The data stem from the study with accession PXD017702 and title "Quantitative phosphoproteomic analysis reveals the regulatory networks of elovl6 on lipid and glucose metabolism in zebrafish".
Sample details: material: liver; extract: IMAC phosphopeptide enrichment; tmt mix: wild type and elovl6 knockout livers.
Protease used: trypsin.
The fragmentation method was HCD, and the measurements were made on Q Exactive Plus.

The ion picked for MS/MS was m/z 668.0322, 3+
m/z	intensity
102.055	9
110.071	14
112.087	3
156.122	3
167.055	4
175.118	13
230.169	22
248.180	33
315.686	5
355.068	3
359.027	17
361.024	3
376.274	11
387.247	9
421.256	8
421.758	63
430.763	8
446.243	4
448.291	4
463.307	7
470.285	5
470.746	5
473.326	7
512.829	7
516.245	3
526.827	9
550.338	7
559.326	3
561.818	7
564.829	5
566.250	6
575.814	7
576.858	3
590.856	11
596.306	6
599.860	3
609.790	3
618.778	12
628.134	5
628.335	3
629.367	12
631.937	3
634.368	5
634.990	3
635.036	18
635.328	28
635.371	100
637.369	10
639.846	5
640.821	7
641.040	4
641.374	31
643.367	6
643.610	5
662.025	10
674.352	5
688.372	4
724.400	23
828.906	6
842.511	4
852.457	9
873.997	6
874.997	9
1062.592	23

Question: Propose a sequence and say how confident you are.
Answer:
#1 [TMT6plex]-K[TMT6plex]GES[Phospho]PLQSSSSK[TMT6plex] (0.99)

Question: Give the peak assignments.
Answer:
immonium E	102.055
intact tag	230.169
y_1	376.274
b_3²⁺	387.247
b_4-H3PO4²⁺	421.758
y_2	463.307
b_5-H3PO4²⁺	470.285
b_4²⁺	470.746
b_6-H3PO4²⁺	526.827
y_3	550.338
b_6²⁺	575.814
b_7-H3PO4²⁺	590.856
b_8-H3PO4²⁺	634.368
prec-H3PO4³⁺	635.371
y_4	637.369
b_7²⁺	639.846
prec-H2O³⁺	662.025
b_8-H2O²⁺	674.352
y_5	724.400
b_4-H3PO4	842.511
y_6	852.457
y_8	1062.592

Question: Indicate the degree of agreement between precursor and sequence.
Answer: Calculation gives m/z 668.0324, hence an error of -0.2 ppm.

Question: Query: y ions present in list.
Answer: y1, y2, y3, y4, y5, y6 and y8.

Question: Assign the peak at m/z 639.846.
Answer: The identity of the m/z 639.846 peak is b_7²⁺: the first 7 residues (KGESPLQ), charge 2+.